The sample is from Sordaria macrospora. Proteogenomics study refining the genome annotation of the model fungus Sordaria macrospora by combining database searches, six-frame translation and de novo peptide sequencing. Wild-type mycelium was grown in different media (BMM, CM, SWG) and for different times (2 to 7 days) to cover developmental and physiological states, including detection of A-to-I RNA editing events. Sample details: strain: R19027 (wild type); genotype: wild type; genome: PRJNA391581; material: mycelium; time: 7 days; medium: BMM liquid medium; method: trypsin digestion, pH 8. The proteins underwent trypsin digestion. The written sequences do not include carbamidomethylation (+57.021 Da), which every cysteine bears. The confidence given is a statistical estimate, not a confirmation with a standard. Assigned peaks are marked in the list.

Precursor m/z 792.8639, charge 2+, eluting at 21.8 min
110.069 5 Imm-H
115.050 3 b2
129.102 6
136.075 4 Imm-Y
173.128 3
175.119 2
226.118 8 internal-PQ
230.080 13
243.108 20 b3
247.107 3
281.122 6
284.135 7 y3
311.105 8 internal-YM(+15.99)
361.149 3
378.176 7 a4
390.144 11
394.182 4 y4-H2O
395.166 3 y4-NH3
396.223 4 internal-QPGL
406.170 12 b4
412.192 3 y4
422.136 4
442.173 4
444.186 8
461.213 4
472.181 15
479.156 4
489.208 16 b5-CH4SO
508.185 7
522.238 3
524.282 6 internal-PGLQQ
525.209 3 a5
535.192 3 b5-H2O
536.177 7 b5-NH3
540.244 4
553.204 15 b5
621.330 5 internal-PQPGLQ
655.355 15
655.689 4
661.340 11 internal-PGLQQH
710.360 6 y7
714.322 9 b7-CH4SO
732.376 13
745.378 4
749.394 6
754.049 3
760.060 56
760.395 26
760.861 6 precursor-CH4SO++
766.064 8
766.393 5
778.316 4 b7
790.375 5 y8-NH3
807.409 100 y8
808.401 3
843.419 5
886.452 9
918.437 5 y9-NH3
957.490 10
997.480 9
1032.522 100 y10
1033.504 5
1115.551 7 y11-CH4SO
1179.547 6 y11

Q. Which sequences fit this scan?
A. GGQYM(+15.99)PQPGLQQHAG
How sure: 99%

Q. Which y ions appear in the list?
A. y3, y4, y7, y8, y10 and y11.

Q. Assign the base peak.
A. The signal at m/z 1032.522 corresponds to y10, namely the last 10 residues (PQPGLQQHAG), charge 1+.

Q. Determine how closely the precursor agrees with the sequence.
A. Expected m/z 792.8648; deviation -1.2 ppm.